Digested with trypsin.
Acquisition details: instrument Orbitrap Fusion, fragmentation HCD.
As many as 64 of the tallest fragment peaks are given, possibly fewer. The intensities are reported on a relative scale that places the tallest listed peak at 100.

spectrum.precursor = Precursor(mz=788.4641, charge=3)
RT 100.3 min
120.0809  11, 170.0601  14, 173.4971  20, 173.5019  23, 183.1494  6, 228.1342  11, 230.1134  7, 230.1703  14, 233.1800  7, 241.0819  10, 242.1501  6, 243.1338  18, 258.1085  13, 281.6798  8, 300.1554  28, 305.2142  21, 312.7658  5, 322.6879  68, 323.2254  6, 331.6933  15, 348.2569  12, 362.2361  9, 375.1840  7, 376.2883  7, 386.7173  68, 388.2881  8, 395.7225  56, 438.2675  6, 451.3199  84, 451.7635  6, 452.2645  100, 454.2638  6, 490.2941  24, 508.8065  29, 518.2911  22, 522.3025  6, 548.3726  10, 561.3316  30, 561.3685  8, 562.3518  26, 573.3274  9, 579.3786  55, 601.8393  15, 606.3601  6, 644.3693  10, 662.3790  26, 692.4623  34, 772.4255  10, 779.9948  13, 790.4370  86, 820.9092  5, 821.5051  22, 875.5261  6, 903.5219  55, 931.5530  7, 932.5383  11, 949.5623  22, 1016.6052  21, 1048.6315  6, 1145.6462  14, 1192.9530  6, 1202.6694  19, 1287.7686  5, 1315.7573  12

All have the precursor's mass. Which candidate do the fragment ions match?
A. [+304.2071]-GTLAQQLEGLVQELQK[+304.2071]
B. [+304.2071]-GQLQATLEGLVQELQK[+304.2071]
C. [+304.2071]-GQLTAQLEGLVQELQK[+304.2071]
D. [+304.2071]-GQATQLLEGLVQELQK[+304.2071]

D

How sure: 99%
Interpreted peaks: {"int. VQ": 228.1342, "int. TQ": 230.1134, "int. QL": 242.1501, "int. LE": 243.1338, "int. QE": 258.1085, "y2-NH3^2": 281.6798, "int. LEG": 300.1554, "tag ion": 305.2142, "b1": 362.2361, "y1": 451.3199, "b2": 490.2941, "b3": 561.3316, "y2-H2O": 561.3685, "y2-NH3": 562.3518, "y2": 579.3786, "b4-H2O": 644.3693, "b4": 662.3790, "y3": 692.4623, "b5-H2O": 772.4255, "b5": 790.4370, "y4": 821.5051, "a6": 875.5261, "b6": 903.5219, "y5-H2O": 931.5530, "y5-NH3": 932.5383, "y5": 949.5623, "b7": 1016.6052, "y6": 1048.6315, "b8": 1145.6462, "b9": 1202.6694, "b10": 1315.7573}